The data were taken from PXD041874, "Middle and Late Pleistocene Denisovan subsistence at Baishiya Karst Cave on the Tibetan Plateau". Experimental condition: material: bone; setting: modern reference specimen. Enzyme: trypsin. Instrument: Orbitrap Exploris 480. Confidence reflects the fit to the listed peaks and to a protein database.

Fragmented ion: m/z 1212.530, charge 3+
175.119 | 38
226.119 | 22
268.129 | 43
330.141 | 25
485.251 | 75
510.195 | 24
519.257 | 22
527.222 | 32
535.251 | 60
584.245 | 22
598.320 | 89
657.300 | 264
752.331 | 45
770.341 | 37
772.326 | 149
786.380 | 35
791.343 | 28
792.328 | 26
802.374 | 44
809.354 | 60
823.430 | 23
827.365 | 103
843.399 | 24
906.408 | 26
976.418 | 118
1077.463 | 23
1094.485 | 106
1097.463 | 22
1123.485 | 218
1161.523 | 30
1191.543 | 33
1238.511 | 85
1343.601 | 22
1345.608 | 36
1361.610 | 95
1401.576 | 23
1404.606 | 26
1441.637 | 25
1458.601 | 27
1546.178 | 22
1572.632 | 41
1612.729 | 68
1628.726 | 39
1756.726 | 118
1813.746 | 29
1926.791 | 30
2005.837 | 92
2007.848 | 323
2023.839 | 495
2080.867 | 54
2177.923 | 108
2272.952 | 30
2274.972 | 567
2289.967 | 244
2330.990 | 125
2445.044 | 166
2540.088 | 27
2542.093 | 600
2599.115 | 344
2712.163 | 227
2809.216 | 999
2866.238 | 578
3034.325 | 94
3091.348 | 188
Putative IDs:
1) GSQGSQGPAGPP(+15.99)GPP(+15.99)GPPGPP(+15.99)GPSGGGYDFGFDGDFYR (prob. 0.70)
Observed mass: 3634.568 Da
Assigned peaks: [(175.119, "y1"), (226.119, "internal GPA"), (268.129, "internal GPP(+15.99)"), (330.141, "b4"), (485.251, "y3"), (519.257, "internal PP(+15.99)GPPG"), (527.222, "b6-H2O"), (535.251, "internal PP(+15.99)GPP(+15.99)G"), (584.245, "b7-H2O"), (657.300, "y5"), (752.331, "b9-H2O"), (770.341, "b9"), (772.326, "y6"), (809.354, "b10-H2O"), (827.365, "b10"), (906.408, "b11-H2O"), (976.418, "y8"), (1077.463, "b13-NH3"), (1094.485, "b13"), (1123.485, "y9"), (1191.543, "b14"), (1238.511, "y10"), (1343.601, "b16-H2O"), (1361.610, "b16"), (1401.576, "y11"), (1441.637, "b17-NH3"), (1458.601, "y12"), (1546.178, "y32^2"), (1572.632, "y14"), (1612.729, "b19"), (1756.726, "y16"), (1813.746, "y17"), (1926.791, "y18"), (2005.837, "y19-H2O"), (2023.839, "y19"), (2080.867, "y20"), (2177.923, "y21"), (2274.972, "y22"), (2445.044, "y24"), (2542.093, "y25"), (2599.115, "y26"), (2712.163, "y27"), (2809.216, "y28"), (2866.238, "y29"), (3034.325, "y31"), (3091.348, "y32")]